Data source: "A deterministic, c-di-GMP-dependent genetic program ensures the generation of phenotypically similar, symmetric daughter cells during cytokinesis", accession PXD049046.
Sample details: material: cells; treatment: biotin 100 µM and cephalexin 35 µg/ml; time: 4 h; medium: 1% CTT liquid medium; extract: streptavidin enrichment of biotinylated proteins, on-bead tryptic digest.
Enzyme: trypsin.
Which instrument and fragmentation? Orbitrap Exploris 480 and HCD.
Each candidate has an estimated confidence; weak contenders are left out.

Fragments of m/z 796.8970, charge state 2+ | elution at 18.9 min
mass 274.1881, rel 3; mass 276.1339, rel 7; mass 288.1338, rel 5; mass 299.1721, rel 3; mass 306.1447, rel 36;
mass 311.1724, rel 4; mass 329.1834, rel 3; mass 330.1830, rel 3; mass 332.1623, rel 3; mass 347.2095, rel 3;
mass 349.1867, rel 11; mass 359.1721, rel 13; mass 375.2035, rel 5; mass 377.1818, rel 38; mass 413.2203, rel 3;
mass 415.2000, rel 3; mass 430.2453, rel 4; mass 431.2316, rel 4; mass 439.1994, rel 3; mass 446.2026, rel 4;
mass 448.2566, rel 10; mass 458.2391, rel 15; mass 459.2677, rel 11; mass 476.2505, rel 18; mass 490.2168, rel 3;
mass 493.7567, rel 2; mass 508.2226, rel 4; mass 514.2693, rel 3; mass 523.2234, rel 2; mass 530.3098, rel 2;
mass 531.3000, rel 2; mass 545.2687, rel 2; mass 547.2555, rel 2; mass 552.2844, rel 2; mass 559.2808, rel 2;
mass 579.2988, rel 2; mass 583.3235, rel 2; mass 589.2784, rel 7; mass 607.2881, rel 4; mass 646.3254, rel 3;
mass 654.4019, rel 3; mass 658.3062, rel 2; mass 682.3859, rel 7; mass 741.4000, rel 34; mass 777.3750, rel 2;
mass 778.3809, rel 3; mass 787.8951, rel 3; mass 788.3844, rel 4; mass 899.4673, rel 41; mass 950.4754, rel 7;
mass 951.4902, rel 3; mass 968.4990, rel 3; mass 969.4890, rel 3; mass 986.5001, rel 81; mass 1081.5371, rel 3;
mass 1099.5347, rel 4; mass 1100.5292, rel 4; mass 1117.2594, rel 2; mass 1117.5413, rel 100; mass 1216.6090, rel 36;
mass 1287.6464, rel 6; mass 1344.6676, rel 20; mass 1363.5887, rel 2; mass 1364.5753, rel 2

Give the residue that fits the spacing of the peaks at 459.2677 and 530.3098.
The match is alanine (A): gap 71.0421, residue mass 71.0371.

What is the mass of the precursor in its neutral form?
A neutral mass of 1591.779 Da follows from (m/z − 1.00728) × 2.

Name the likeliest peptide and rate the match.
TFGAVMSTGPNAGQVR [0.99]

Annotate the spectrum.
- y2, 274.19
- internal-FGA, 276.13
- b3-18, 288.13
- b3, 306.14
- a4, 349.19
- b4-18, 359.17
- internal-FGAV, 375.20
- b4, 377.18
- a5, 448.26
- b5-18, 458.24
- y4, 459.27
- b5, 476.25
- y10^2, 493.76
- y5, 530.31
- a6, 579.30
- b6-18, 589.28
- b6, 607.29
- y7, 741.40
- precursor-18^2, 787.90
- precursor-17^2, 788.38
- y9, 899.47
- y10-18, 968.50
- y10, 986.50
- y11-18, 1099.53
- y11-18 13C, 1100.53
- y11, 1117.54
- y12, 1216.61
- y13, 1287.65
- y14, 1344.67

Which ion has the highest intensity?
The peak at m/z 1117.5413 comes from y11, that is, the last 11 residues (MSTGPNAGQVR), charge 1+.

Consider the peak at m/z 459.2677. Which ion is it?
The ion y4 gives the peak at m/z 459.2677; it corresponds to the last 4 residues (GQVR), charge 1+.

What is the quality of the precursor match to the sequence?
Theoretical m/z = 796.8961, thus error = +1.1 ppm.